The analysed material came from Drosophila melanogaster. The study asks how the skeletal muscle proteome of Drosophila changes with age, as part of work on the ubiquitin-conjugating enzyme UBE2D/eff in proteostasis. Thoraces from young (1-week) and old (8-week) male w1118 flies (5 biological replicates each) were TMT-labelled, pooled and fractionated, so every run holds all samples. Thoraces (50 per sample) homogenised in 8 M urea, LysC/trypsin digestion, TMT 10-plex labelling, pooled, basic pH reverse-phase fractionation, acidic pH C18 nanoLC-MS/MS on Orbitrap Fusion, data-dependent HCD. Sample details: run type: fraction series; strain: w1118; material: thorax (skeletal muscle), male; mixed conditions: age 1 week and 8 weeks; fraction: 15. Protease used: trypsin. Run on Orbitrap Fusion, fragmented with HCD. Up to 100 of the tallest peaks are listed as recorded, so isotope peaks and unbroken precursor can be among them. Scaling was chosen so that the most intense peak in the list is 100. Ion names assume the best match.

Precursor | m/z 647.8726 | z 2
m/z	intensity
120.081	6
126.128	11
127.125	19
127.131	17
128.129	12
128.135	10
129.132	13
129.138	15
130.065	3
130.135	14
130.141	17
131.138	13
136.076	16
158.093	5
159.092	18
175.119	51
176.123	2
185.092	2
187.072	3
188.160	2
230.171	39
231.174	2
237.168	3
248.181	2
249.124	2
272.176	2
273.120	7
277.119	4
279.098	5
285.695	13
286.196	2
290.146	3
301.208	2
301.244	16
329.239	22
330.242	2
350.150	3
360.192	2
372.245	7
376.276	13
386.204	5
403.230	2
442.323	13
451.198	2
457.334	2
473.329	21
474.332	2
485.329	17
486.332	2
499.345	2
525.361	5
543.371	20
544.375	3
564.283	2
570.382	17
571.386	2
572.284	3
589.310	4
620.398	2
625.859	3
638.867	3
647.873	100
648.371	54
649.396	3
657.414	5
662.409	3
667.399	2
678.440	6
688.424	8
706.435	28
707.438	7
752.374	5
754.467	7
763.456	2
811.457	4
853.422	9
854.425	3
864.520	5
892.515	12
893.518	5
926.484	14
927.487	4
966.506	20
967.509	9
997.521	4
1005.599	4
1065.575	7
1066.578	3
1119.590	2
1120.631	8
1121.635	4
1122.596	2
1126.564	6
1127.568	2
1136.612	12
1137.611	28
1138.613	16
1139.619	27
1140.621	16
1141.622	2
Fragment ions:
- 175.119: y1
- 290.146: y2
- 403.230: y3
- 589.310: y4
- 752.374: y5
- 853.422: y6
- 966.506: y7
- 329.239: b1
- 442.323: b2
- 543.371: b3
- 706.435: b4
- 892.515: b5
- 1005.599: b6
- 1120.631: b7
- 158.093: y1-NH3
- 273.120: y2-NH3
- 386.204: y3-NH3
- 572.284: y4-NH3
- 525.361: b3-H2O
- 688.424: b4-H2O
- 301.244: a1
- 678.440: a4
- 864.520: a5
- 638.867: parent-H2O(2+)
- 647.873: parent(2+)
- 350.150: internal YW
- 451.198: internal TYW
- 564.283: internal LTYW
- 136.076: imm. Y
- 159.092: imm. W
- 230.171: intact tag
- 126.128: reporter ion
- 127.125: reporter ion
- 127.131: reporter ion
- 128.129: reporter ion
- 128.135: reporter ion
- 129.132: reporter ion
- 129.138: reporter ion
- 130.135: reporter ion
- 130.141: reporter ion
- 131.138: reporter ion
- 176.123: y1 isotope
- 231.174: intact tag isotope
- 330.242: b1 isotope
- 544.375: b3 isotope
- 648.371: parent(2+) isotope
- 707.438: b4 isotope
- 854.425: y6 isotope
- 893.518: b5 isotope
- 967.509: y7 isotope
- 1121.635: b7 isotope
First choice: (tmt)-VLTYWLDR
Estimated confidence: 0.99
Theoretical neutral mass: 1293.7284 Da
Bonds covered: 7 of 7
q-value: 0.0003
Observed mass: 1293.731 Da
Residues whose order the peaks leave open: none